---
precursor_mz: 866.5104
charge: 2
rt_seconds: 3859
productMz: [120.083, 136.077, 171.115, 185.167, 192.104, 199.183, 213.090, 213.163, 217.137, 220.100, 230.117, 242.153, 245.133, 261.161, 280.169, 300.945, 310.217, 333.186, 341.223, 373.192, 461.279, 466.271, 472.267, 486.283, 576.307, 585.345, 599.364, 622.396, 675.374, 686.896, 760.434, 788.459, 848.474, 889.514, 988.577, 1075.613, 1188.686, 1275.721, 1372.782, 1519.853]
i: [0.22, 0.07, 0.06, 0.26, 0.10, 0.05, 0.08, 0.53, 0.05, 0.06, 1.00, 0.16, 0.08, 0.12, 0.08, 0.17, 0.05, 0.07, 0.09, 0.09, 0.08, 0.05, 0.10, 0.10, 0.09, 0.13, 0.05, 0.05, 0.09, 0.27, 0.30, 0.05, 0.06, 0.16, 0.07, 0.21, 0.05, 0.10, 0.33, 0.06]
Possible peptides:
1. IVFPSLSVTIVDSLNK, probability 99%
Modified residues: none
Elemental formula: C80H134N18O24
Monoisotopic mass: 1730.9818 Da
Precursor mass error: +14.1 ppm
Share of listed intensity explained: 56%
Bonds covered: 12 of 15
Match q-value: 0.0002
Organism: Carnobacterium maltaromaticum
Precursor neutral mass: 1731.006 Da
Assignments:
F immonium	120.08
a2	185.17
b2	213.16
int FP-28	217.14
int FP	245.13
y2	261.16
y4	461.28
y9-17(2+)	486.28
y5	576.31
y6	675.37
y13(2+)	686.90
y14(2+)	760.43
y7	788.46
y8	889.51
y9	988.58
y10	1075.61
y11	1188.69
y12	1275.72
y13	1372.78
y14	1519.85

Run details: Experimental condition: material: bacterial cells; medium: meat simulation medium; time: exponential growth phase. The sample was digested using trypsin. Instrument and fragmentation method: Q Exactive HF-X, HCD.